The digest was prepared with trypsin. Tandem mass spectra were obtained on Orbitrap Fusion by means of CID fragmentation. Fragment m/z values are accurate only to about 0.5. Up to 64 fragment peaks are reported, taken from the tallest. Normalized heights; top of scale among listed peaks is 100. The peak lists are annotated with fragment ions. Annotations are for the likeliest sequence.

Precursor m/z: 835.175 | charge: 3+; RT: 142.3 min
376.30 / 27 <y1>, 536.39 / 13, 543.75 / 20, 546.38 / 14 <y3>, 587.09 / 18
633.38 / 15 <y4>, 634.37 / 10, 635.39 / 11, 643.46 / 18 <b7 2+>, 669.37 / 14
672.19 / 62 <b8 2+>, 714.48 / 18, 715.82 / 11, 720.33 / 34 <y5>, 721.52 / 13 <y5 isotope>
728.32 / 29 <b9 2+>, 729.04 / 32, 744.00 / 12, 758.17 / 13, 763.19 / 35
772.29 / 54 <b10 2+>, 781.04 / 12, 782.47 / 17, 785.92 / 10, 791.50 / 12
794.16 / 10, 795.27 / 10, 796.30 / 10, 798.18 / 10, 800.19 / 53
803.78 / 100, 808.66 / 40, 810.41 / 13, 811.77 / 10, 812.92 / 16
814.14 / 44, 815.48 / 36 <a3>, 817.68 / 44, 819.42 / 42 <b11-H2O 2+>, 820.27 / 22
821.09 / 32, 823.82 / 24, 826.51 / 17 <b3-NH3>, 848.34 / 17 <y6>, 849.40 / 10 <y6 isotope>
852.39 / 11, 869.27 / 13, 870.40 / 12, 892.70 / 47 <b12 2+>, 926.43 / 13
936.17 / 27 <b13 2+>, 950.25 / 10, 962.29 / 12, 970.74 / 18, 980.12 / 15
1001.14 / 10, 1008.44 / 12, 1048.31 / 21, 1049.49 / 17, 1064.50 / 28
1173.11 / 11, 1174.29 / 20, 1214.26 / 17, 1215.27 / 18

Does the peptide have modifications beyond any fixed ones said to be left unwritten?
Yes, record a TMT 6/10/11-plex tag on the N-terminus, a TMT 6/10/11-plex tag on K2 and a TMT 6/10/11-plex tag on K17.

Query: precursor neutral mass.
Applying (m/z − 1.00728) × 3 yields 2502.503 Da.

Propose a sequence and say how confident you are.
[TMT6plex]-QK[TMT6plex]QLESLGISLQSSGIK[TMT6plex]
Est. probability: 99%
Lower-ranked matches: none in contention

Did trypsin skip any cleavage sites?
No cut occurred after K2, so the count is 1.